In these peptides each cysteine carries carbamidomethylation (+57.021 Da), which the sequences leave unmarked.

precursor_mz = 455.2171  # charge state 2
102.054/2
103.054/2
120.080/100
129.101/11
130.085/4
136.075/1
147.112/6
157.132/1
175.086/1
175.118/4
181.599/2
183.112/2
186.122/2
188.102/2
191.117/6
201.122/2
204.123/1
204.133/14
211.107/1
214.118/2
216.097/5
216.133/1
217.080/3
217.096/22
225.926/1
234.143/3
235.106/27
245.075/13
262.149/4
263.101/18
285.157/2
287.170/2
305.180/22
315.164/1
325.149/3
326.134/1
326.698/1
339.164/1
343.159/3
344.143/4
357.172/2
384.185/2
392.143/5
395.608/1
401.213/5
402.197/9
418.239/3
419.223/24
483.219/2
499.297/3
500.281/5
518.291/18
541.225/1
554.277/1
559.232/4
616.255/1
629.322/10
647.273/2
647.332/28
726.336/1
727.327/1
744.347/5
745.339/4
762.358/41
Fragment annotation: 102.05 (imm. E), 120.08 (imm. F), 129.10 (y1-H2O), 130.09 (y1-NH3), 147.11 (y1), 186.12 (y2-H2O), 188.10 (internal NT-CO), 204.13 (y2), 214.12 (internal VN), 216.10 (internal NT), 217.08 (internal DE-CO), 235.11 (a2), 245.08 (internal DE), 263.10 (b2), 287.17 (y3-H2O), 305.18 (y3), 315.16 (y6-H2O++), 325.15 (internal EVN-H2O), 326.13 (internal DEV-H2O), 343.16 (internal EVN), 344.14 (internal DEV), 392.14 (b3), 401.21 (y4-H2O), 402.20 (y4-NH3), 419.22 (y4), 500.28 (y5-H2O), 518.29 (y5), 629.32 (y6-H2O), 647.33 (y6), 744.35 (y7-H2O), 745.34 (y7-NH3), 762.36 (y7)
Possible sequences:
1. FDEVNTGK (confidence 0.99)
Modified residues: none
Molecular formula: C39H60N10O15
Precursor mass error: -4.7 ppm
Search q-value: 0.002
Neutral mass: 908.420 Da
Peptide ends: one end was not made by the enzyme

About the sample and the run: Cleaved with trypsin. The instrument was Orbitrap Fusion Lumos, and the fragmentation method was HCD.